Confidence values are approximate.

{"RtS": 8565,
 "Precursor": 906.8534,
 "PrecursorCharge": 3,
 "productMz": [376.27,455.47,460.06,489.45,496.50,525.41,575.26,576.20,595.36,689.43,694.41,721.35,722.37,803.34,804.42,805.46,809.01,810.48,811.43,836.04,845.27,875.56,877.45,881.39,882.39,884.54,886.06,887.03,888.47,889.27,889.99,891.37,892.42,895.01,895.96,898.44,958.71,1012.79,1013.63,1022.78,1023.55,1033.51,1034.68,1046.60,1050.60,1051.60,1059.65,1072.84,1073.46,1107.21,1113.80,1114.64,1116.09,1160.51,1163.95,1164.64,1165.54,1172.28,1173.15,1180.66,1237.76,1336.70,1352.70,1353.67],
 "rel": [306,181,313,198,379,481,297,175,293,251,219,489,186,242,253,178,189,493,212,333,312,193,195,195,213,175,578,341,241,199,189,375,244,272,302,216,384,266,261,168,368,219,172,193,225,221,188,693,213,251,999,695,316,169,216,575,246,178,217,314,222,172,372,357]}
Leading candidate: (+229.16)-AVPLEAVTGLSVTSGGDQLVVLHAR
Match probability: 90%
Mods: a TMT 6/10/11-plex tag on the N-terminus; Theoretical neutral mass: 2717.5279 Da; Matched intensity: 19%; Bond coverage: 8 of 24; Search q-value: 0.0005; Protein match: Unconventional myosin-Ig (MYO1G, B0I1T2); Organism: Homo sapiens
Fragment assignments:
* 455.47 = b7++
* 595.36 = y5
* 694.41 = y6
* 810.48 = b6
* 811.43 = b6 iso1
* 1050.60 = y9
* 1164.64 = y11
* 1165.54 = y11 iso1
* 1180.66 = b10
* 1352.70 = y13
* 1353.67 = y13 iso1

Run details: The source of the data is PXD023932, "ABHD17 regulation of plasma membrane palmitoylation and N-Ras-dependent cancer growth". Sample species: Homo sapiens. The digesting enzyme was trypsin. How were the ions fragmented? By CID. Expect fragment mass errors of up to 0.5 m/z.